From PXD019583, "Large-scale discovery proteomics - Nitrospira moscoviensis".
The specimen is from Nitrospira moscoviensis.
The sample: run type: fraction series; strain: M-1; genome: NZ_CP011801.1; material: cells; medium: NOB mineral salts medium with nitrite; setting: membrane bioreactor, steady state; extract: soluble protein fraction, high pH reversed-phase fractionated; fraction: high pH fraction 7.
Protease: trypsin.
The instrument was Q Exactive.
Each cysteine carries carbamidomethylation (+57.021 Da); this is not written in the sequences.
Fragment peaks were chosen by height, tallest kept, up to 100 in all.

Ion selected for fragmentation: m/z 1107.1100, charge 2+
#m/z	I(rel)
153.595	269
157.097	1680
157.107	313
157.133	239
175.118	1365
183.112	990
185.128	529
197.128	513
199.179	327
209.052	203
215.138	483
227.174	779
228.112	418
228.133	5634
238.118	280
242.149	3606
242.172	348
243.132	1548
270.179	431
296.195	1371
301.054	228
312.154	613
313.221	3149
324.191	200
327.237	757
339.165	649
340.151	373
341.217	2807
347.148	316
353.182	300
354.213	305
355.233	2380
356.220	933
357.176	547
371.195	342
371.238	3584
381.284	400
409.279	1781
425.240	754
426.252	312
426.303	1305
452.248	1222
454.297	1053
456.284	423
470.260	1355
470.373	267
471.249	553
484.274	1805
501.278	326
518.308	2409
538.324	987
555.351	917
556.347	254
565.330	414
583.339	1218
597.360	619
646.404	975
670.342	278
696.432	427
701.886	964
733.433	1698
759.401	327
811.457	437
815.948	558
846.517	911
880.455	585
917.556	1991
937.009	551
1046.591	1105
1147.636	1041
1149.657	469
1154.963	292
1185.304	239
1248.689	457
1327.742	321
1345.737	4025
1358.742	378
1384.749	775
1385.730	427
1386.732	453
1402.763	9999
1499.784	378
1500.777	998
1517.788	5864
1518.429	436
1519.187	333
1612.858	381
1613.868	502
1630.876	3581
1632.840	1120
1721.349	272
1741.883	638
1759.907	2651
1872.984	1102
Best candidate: VGALLELDGPTTEALSKFPVR
Posterior probability: 99%
Could also be: nothing close
Calculated monoisotopic mass: 2212.2103 Da; Bonds covered: 18 of 20; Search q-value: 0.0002; Species: Nitrospira moscoviensis
Annotated peaks:
- y1 +R, 175.118
- y3 +PV, 371.238
- y4 +F, 518.308
- y5 +K, 646.404
- y6 +S, 733.433
- y7 +L, 846.517
- y8 +A, 917.556
- y9 +E, 1046.591
- y10 +T, 1147.636
- y11 +T, 1248.689
- y12 +P, 1345.737
- y13 +G, 1402.763
- y13^2, 701.886
- y14 +D, 1517.788
- y14^2, 759.401
- y15 +L, 1630.876
- y15^2, 815.948
- y16 +E, 1759.907
- y16^2, 880.455
- y17 +L, 1872.984
- y17^2, 937.009
- b2 +VG, 157.097
- b3 +A, 228.133
- b4 +L, 341.217
- b5 +L, 454.297
- b6 +E, 583.339
- b7 +L, 696.432
- b8 +D, 811.457
- y1-H2O, 157.107
- y3-NH3, 354.213
- y4-NH3, 501.278
- y12-H2O, 1327.742
- y13-H2O, 1384.749
- y13-NH3, 1385.730
- y14-H2O, 1499.784
- y14-NH3, 1500.777
- y15-H2O, 1612.858
- y15-NH3, 1613.868
- y16-H2O, 1741.883
- b6-H2O, 565.330
- a4, 313.221
- a5, 426.303
- a6, 555.351
- AL-CO internal, 157.133
- AL internal, 185.128
- PV internal, 197.128
- LL-CO internal, 199.179
- LE-CO internal, 215.138
- LL internal, 227.174
- GAL internal, 242.149
- LE internal, 243.132
- GALL internal, 355.233
- GPTT internal, 357.176
- y13-NH3+i, 1386.732